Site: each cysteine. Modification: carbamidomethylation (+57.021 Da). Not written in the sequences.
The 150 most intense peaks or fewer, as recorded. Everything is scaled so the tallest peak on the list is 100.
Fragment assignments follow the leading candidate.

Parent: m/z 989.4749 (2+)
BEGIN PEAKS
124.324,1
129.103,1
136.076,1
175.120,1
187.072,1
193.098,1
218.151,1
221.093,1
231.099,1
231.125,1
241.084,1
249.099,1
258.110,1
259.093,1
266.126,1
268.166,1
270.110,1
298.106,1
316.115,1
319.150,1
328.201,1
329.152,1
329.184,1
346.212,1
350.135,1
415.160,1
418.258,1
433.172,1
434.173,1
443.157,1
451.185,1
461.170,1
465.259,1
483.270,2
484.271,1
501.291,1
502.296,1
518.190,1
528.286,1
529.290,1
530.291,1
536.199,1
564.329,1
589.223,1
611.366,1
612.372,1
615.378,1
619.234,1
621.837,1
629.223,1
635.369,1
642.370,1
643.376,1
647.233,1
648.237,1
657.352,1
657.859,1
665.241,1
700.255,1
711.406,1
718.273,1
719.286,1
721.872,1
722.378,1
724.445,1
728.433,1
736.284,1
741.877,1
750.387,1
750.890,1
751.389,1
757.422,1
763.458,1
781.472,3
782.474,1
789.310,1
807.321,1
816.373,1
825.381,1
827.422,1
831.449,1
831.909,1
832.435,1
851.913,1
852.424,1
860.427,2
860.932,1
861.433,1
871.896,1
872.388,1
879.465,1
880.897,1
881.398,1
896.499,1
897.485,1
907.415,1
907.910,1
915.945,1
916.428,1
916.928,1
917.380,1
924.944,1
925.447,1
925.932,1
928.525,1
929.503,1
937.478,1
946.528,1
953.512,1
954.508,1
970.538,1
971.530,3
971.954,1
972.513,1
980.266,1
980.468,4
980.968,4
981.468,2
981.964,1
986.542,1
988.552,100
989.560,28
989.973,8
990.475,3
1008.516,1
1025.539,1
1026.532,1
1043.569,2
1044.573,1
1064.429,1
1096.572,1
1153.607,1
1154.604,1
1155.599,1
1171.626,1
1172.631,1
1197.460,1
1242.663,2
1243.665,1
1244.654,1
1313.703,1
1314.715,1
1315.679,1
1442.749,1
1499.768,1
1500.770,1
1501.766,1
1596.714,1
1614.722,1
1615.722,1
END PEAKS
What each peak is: y1-H2O = 129.103; Y immonium = 136.076; internal EG = 187.072; internal GY-CO = 193.098; y2 = 218.151; internal GY = 221.093; a2 = 231.099; b2-H2O = 241.084; internal GEA = 258.110; b2 = 259.093; internal HQ = 266.126; b3-H2O = 298.106; b3 = 316.115; y3-H2O = 328.201; y3-NH3 = 329.184; y3 = 346.212; internal EGY = 350.135; b4-H2O = 461.170; y4-H2O = 465.259; y4 = 483.270; y4 M+1 = 484.271; b5-H2O = 518.190; b5 = 536.199; y5 = 611.366; y5 M+1 = 612.372; y11^2 = 621.837; b6-H2O = 647.233; b6-H2O M+1 = 648.237; y12^2 = 657.352; y12^2 M+1 = 657.859; b6 = 665.241; b7-H2O = 718.273; y13^2 = 721.872; y13^2 M+1 = 722.378; y6 = 724.445; b7 = 736.284; y14-NH3^2 = 741.877; y14^2 = 750.387; y14^2 M+1 = 750.890; y14^2 M+2 = 751.389; y7 = 781.472; y7 M+1 = 782.474; b8-H2O = 789.310; b8 = 807.321; y15^2 = 831.909; y16-NH3^2 = 851.913; y16^2 = 860.427; y16^2 M+1 = 860.932; y16^2 M+2 = 861.433; b16-H2O^2 = 871.896; y8-NH3 = 879.465; b16^2 = 880.897; b16^2 M+1 = 881.398; y8 = 896.499; b17-H2O^2 = 907.415; b17-H2O^2 M+1 = 907.910; y17-H2O^2 = 915.945; b17^2 = 916.428; b17^2 M+1 = 916.928; b9-H2O = 917.380; y17^2 = 924.944; y17^2 M+1 = 925.447; prec-H2O^2 = 980.468; prec-H2O^2 M+1 = 980.968; prec-H2O^2 M+2 = 981.468; prec-H2O^2 M+3 = 981.964; y9-H2O = 1025.539; y9 = 1043.569; y9 M+1 = 1044.573; b10-H2O = 1064.429; y10-H2O = 1153.607; y10-NH3 = 1154.604; y10-NH3 M+1 = 1155.599; y10 = 1171.626; y10 M+1 = 1172.631; b11 = 1197.460; y11 = 1242.663; y11 M+1 = 1243.665; y12 = 1313.703; y12 M+1 = 1314.715; y13 = 1442.749; y14 = 1499.768; y14 M+1 = 1500.770; y14 M+2 = 1501.766; b15-H2O = 1614.722; b15-H2O M+1 = 1615.722
Proposed sequence: EEGYGEAAQFDGLKHQAK (near certain)
PTMs: none
Chemical formula: C86H128N24O30
Precursor mass error: +6.3 ppm
Intensity explained: 26%
Bond coverage: 17 of 17
From protein: Protein-arginine deiminase type-1 (PADI1, Q9ULC6)
Species: Homo sapiens
Order not shown by the fragments: none

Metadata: Organism of origin: Homo sapiens. The protease here was trypsin. These are HCD spectra.